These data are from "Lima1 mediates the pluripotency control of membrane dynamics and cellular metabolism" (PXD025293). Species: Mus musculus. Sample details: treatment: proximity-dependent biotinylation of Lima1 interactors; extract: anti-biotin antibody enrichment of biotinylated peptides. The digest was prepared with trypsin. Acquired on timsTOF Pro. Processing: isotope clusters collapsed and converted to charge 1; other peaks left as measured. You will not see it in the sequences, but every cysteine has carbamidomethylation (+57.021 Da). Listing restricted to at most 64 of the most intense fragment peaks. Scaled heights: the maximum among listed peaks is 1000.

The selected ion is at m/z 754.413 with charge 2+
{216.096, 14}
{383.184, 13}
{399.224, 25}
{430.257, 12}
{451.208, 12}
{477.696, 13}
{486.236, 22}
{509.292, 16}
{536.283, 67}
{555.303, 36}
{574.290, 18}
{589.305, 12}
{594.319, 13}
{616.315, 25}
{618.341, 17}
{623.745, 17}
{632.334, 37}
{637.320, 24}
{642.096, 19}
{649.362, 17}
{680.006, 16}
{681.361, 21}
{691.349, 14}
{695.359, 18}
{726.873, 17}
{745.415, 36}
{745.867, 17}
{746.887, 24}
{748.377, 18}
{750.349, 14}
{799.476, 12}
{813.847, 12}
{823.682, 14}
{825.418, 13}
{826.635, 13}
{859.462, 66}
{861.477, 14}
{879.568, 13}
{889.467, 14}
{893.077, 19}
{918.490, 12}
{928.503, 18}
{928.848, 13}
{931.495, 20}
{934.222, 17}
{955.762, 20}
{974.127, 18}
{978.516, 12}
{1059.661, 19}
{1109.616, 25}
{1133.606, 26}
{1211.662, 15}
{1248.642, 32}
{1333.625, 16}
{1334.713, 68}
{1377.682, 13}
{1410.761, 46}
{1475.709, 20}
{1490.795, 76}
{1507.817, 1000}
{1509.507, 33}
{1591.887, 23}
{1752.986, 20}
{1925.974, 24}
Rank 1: PSLTHLNLSGNNLK (prob. 0.99)
Modified residues: none
Chemical formula: C65H110N20O21
Backbone bonds with an ion: 8 of 13
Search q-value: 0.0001
Observed mass: 1506.811 Da
Specificity: one end was not made by the enzyme
Labelled peaks:
399.22: b4
536.28: b5
555.30: y10 2+
616.32: b12-NH3 2+
632.33: y6
649.36: b6
681.36: b13 2+
745.42: y7
859.46: y8
1109.62: y10
1248.64: b12
1410.76: y13
1507.82: precursor